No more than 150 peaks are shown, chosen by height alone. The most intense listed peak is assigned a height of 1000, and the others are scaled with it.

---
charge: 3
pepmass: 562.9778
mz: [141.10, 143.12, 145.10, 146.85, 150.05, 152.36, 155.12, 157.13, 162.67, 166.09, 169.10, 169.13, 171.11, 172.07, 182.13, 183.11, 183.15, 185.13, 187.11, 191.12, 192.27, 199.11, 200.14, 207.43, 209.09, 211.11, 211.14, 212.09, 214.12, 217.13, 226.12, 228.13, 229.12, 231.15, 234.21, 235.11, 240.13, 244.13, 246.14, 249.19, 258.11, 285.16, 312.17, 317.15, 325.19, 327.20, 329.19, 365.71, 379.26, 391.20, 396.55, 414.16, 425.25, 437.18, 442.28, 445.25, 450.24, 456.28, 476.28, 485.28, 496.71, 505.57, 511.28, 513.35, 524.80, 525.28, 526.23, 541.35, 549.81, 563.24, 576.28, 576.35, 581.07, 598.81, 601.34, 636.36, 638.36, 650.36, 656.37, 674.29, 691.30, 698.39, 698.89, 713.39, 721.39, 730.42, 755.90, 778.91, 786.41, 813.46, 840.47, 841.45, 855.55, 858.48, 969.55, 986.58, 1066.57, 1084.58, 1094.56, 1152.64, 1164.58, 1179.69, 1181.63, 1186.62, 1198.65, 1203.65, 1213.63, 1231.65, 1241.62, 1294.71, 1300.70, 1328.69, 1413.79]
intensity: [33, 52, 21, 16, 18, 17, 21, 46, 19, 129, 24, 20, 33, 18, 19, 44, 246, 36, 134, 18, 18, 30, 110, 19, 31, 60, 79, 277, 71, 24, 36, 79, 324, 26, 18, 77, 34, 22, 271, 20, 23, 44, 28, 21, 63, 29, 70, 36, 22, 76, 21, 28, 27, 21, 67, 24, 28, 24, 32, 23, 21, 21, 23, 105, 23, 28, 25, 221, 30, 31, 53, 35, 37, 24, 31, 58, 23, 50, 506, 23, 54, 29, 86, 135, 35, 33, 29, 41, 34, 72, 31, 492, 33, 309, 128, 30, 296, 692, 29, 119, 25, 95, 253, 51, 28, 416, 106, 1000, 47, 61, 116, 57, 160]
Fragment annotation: 1231.65 is b11, 1084.58 is b10, 656.37 is b6, 841.45 is b8, 1203.65 is a11, 229.12 is y2-NH3, 1066.57 is b10-H2O, 246.14 is y2, 183.15 is internal PI-CO, 541.35 is b5, 713.39 is b7, 969.55 is b9, 1300.70 is a12, 1213.63 is b11-H2O, 513.35 is a5, 228.13 is y2-H2O, 211.14 is internal PI, 391.20 is internal KDF, 813.46 is a8, 329.19 is b3, 442.28 is b4, 325.19 is internal PIN, 1328.69 is b12, 721.39 is b13^2, 476.28 is b9-H2O^2, 312.17 is b3-NH3, 425.25 is b4-NH3, 456.28 is y4, 485.28 is b9^2, 638.36 is b6-H2O, 244.13 is internal KD, 145.10 is a2
Hits:
1) TARIVDGQKDFPINL [confident, 99%]
Calculated mass: 1685.9101 Da | Precursor mass error: +0.9 ppm | Backbone bonds with an ion: 11 of 14 | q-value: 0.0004 | From protein: Serine carboxypeptidase ctsa-1.1 (ctsa-1.1, P52717) | Protein positions: 172-186 | Organism: Caenorhabditis elegans

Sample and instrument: The sample under study is from Caenorhabditis elegans. Sample details: strain: syp-4::ha(ie29); gfp::cosa-1(meIs8); genotype: HA-tagged SYP-4, GFP-tagged COSA-1; material: meiotic nuclei from germline; time: young adult (48 hours after L1); medium: peptone-enriched nematode growth medium with E. coli OP50; treatment: bait: anti-HA antibody (SYP-4::HA); extract: anti-HA immunoprecipitation, in-gel digestion. Protein digestion was performed with chymotrypsin.